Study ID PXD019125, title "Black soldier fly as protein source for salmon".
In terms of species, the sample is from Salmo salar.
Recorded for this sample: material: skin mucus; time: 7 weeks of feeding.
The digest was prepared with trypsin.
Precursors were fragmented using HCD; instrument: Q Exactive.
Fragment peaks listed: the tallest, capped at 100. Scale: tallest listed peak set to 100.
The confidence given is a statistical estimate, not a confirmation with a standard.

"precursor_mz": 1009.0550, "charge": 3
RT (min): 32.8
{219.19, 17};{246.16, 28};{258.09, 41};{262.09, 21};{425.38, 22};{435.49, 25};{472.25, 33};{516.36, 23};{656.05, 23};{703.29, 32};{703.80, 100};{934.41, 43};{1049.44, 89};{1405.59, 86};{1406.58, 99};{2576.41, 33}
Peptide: TC[+57.0215]PYNMEYQEC[+57.0215]GSPC[+57.0215]VDTC[+57.0215]SNPEAR, 0.90
PTMs: carbamidomethylation on C2, carbamidomethylation on C11, carbamidomethylation on C15 and carbamidomethylation on C19; Formula: C120H181N35O47S5; Precursor mass error: -0.7 ppm; Bonds covered: 6 of 24; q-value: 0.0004; From protein: Mucin-5AC (LOC106562293, A0ABM3CII3); Residues: 311-335; Neutral mass: 3024.143 Da
Ion assignments: 1049.44 [y9], 1405.59 [y12], 934.41 [y8], 258.09 [int C[+57.0215]P], 472.25 [y4], 703.29 [y12 2+], 246.16 [y2], 262.09 [b2]